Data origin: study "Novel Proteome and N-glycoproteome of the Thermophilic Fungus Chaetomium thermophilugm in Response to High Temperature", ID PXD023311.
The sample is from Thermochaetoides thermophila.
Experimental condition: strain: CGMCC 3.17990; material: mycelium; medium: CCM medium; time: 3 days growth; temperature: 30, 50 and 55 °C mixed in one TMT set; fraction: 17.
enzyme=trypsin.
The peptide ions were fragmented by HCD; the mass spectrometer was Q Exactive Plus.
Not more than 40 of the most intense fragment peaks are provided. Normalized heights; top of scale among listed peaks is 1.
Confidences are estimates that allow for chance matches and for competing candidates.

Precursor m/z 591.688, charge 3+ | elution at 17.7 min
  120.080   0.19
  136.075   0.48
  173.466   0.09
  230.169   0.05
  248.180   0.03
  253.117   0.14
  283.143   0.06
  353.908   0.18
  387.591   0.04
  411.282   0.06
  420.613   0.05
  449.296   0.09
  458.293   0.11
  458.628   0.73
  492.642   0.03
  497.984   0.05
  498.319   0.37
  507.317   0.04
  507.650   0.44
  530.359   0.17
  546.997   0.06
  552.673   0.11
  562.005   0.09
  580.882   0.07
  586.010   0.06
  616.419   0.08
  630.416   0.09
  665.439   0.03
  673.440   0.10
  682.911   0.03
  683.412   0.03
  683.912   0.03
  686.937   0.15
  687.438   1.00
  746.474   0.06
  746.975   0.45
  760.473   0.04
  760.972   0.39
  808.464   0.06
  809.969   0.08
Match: (+229.16)-K(+229.16)K(+229.16)DTVNFYA
P(correct): 98%
Formula: C74[13C]12H136N15[15N]3O21; Calculated mass: 1772.0441 Da; Share of listed intensity explained: 41%; Bond coverage: 5 of 8; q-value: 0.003; Order taken from the database: K1-D3, Y8-A9
Peak labels:
- imm F, 120.080
- imm Y, 136.075
- cleaved tag, 230.169
- y2, 253.117
- b3 2+, 530.359
- b4 2+, 580.882
- p-NH3 3+, 586.010
- b5 2+, 630.416
- b6 2+, 687.438
- b7 2+, 760.972